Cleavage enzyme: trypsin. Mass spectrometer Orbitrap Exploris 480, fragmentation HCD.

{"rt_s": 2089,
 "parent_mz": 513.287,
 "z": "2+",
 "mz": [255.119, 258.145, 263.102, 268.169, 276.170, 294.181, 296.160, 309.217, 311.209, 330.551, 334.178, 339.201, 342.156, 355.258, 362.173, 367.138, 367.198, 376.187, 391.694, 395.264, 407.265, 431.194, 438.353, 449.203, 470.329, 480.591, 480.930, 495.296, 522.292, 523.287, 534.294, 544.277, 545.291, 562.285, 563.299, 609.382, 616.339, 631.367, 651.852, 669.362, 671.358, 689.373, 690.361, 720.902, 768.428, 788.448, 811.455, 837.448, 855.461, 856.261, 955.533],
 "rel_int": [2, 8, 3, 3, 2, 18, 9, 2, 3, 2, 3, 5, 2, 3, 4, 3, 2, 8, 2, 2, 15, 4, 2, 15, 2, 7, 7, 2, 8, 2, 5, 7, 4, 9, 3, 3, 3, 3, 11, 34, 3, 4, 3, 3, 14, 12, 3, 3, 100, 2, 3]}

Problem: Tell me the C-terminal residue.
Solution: Lysine (K)

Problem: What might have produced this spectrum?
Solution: AVSVFDLFK [99%]

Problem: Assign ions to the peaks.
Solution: y7 at 855.461, y5 at 669.362, y2 at 294.181, y3 at 407.265, int SVFD at 449.203, y6 at 768.428, y4 at 522.292, int FDL at 376.187, b3 at 258.145, b4-H2O at 339.201, int VFD at 362.173, int FD at 263.102, int SVF at 334.178, y7-H2O at 837.448, y2-H2O at 276.170

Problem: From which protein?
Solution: L-serine dehydratase (HNV28_11860, A0A7Y4IGV1), residues 2 to 10; it is shared, with other genes numbering 1.

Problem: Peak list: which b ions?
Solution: b3.

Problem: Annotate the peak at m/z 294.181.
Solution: mz=294.181; ion=y2; description=the last 2 residues (FK), charge 1+